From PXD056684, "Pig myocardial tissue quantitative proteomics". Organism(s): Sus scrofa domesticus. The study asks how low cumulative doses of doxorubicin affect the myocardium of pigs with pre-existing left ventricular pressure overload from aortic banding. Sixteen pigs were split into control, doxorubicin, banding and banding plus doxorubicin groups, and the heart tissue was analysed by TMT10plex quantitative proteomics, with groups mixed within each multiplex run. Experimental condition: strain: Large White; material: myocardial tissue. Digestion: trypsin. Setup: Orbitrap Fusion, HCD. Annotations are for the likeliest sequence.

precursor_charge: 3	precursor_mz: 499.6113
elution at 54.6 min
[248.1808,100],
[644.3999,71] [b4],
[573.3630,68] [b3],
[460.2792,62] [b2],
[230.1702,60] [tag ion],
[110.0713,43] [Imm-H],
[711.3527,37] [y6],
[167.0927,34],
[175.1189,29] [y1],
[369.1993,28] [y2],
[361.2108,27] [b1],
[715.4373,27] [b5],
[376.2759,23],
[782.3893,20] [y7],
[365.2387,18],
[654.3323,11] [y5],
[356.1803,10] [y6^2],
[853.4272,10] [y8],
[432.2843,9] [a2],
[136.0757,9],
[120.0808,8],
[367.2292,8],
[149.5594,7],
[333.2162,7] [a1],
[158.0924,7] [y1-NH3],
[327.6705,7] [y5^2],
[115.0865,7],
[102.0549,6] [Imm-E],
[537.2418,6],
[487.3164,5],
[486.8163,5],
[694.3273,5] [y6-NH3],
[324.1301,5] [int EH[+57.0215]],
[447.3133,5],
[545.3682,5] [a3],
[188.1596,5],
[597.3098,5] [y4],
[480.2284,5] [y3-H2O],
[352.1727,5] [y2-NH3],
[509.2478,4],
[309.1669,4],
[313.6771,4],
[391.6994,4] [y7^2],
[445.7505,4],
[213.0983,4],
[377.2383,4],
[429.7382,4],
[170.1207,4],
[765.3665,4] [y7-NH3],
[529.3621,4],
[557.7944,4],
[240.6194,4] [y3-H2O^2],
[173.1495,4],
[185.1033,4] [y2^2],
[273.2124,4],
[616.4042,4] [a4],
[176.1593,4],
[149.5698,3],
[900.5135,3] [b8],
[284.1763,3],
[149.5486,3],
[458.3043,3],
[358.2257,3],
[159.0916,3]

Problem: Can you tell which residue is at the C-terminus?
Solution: The residue is arginine (R).

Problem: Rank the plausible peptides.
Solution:
- [+229.1629]-MVLAAAGGVEH[+57.0215]R (confidence 90%)

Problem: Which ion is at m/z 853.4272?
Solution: m/z 853.4272 is identified as y8, representing the last 8 residues (AAGGVEHR), charge 1+.

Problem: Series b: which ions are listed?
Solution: b1, b2, b3, b4, b5 and b8.

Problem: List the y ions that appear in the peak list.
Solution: y1, y2, y4, y5, y6, y7 and y8.